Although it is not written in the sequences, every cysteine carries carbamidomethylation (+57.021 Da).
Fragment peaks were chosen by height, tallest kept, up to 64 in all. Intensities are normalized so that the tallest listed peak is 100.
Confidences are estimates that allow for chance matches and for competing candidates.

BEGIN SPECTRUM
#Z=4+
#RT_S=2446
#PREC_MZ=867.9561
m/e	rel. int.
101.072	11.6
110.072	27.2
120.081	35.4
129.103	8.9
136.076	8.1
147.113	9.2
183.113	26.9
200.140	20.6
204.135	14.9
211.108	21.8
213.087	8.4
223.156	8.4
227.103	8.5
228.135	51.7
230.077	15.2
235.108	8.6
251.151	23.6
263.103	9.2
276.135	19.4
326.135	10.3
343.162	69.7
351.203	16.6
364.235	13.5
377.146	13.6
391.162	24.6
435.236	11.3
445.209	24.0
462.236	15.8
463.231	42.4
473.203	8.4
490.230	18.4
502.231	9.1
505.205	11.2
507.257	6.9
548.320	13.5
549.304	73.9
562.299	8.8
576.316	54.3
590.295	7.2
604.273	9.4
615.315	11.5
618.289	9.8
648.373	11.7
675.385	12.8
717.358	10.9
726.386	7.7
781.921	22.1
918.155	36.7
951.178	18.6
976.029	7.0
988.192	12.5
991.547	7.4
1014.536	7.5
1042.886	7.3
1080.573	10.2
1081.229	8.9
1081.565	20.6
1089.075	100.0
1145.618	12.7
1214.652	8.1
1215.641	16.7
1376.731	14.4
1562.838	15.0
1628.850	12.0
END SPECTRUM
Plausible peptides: {"LNDFQVPDLHIPEFQLPHISHTIEVPTFGK": 0.99}
Modified residues: none
Chemical formula: C162H242N40O45
Precursor mass error: +2.2 ppm
Share of listed intensity explained: 87%
Backbone bonds with an ion: 16 of 29
From protein: Apolipoprotein B-100 (APOB, P04114)
Residues: 2728-2757
Precursor neutral mass: 3467.795 Da
Order taken from the database: L1-N2, P7-H10, P12-E13, F14-L16, P17-I19, S20-H21, T22-E24, P26-T27
Interpreted peaks:
  1089.075 y19(2+)
  549.304 y5
  343.162 b3
  576.316 int. PDLHI
  228.135 b2
  463.231 int. PDLH
  918.155 y24(3+)
  120.081 imm F
  110.072 imm H
  391.162 int. DFQ
  251.151 int. LH
  781.921 y14(2+)
  211.108 b2-17
  200.140 a2
  1081.565 y28(3+) M+1
  276.135 int. FQ
  951.178 y25(3+)
  490.230 b4
  1215.641 y11
  351.203 y3
  462.236 a4
  230.077 int. ND
  1562.838 y14
  204.135 y2
  1376.731 y24(2+)
  377.146 int. NDF
  364.235 int. LHI
  1145.618 y20(2+)
  648.373 y6
  101.072 imm Q
  615.315 int. PEFQL
  435.236 int. PHIS
  505.205 int. NDFQ
  717.358 b6
  326.135 b3-17
  618.289 b5
  147.113 y1
  263.103 int. DF
  502.231 int. PEFQ
  1081.229 y28(3+)
  129.103 y1-18
  235.108 int. DF-28
  227.103 int. PE
  213.087 int. PD
  223.156 int. LH-28
  473.203 b4-17
  726.386 y19(3+)
  991.547 y9
  1042.886 y27(3+)
  590.295 b10(2+)
  976.029 y17(2+)

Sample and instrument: Sample source (organism): Homo sapiens. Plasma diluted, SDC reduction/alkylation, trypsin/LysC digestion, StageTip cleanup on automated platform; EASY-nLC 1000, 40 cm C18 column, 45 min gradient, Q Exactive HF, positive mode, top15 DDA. Conditions of this sample: material: blood plasma. Frag. method: HCD.